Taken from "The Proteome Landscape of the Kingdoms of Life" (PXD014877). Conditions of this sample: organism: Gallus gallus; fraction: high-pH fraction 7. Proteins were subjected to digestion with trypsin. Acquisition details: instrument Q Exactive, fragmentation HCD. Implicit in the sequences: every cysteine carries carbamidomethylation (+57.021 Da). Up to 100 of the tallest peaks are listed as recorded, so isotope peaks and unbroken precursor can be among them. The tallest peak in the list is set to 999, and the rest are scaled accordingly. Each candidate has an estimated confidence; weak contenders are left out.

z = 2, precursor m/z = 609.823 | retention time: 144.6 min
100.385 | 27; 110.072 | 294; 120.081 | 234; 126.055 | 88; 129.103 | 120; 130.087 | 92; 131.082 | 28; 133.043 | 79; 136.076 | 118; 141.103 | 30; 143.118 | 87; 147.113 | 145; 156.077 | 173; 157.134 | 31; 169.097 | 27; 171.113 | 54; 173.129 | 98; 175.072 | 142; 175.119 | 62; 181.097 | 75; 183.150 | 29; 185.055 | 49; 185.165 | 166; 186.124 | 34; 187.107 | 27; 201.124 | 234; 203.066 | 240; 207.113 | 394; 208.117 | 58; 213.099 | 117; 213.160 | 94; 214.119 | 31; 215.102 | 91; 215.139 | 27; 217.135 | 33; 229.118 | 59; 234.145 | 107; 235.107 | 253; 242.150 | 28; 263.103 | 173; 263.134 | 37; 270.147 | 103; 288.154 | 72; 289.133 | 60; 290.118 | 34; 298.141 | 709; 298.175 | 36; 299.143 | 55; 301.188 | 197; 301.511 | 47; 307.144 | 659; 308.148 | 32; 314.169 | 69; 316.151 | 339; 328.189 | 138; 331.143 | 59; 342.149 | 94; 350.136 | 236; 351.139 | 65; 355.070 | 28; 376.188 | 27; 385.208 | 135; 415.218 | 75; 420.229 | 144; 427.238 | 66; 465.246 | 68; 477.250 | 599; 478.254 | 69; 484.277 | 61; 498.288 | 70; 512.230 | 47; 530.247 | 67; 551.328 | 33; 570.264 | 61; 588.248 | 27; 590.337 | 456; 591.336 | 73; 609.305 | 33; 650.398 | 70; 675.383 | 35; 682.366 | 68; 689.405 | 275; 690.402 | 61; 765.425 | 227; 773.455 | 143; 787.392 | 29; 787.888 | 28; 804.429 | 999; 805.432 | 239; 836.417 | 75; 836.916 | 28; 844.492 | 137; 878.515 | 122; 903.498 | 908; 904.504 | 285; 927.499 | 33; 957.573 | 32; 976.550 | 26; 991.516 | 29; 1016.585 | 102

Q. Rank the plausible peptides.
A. DSIVDVIGICK - very high

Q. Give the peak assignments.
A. 147.113 y1 | 307.144 y2 | 420.229 y3 | 477.250 y4 | 590.337 y5 | 689.405 y6 | 804.429 y7 | 903.498 y8 | 1016.585 y9 | 203.066 b2 | 316.151 b3 | 415.218 b4 | 530.247 b5 | 129.103 y1-18 | 130.087 y1-17 | 289.133 y2-18 | 290.118 y2-17 | 185.055 b2-18 | 298.141 b3-18 | 175.072 a2 | 288.154 a3 | 143.118 internal-IG-28 | 171.113 internal-IG | 173.129 internal-SI-28 | 185.165 internal-IV-28 | 187.107 internal-VD-28 | 201.124 internal-SI | 213.160 internal-IV | 215.102 internal-VD | 314.169 internal-VDV | 328.189 internal-IVD | 331.143 internal-GIC | 385.208 internal-DVIG | 133.043 imm. C(cam) | 299.143 b3-18 13C | 308.148 y2 13C | 478.254 y4 13C | 591.336 y5 13C | 690.402 y6 13C | 805.432 y7 13C | 904.504 y8 13C

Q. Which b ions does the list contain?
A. b2, b3, b4 and b5.